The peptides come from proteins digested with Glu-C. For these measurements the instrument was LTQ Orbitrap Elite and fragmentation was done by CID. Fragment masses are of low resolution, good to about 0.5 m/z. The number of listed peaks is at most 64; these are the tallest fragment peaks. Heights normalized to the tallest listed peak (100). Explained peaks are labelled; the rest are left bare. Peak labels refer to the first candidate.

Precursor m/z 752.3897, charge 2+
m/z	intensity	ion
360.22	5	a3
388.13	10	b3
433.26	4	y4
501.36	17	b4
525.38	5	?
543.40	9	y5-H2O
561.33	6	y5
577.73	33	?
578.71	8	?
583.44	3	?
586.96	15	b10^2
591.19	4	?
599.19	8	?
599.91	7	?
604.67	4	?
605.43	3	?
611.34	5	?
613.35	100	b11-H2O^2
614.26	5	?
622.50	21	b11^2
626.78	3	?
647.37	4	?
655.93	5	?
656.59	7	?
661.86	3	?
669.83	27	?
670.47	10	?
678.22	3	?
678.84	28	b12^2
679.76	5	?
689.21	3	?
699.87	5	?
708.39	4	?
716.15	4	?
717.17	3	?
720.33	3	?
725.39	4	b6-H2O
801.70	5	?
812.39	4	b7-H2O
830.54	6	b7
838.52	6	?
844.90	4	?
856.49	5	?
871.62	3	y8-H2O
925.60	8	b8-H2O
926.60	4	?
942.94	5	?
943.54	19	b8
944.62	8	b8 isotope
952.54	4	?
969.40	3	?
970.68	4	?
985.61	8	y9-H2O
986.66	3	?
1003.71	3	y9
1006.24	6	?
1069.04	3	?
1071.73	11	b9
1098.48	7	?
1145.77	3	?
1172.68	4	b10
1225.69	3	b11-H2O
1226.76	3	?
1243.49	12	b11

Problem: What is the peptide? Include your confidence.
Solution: [Acetyl]-MDVLNKSIQTALE
Confidence: 0.99
Alternative assignments: none close

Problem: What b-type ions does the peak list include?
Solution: b3, b4, b7, b8, b9, b10, b11 and b12.

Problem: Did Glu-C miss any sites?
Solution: There are none.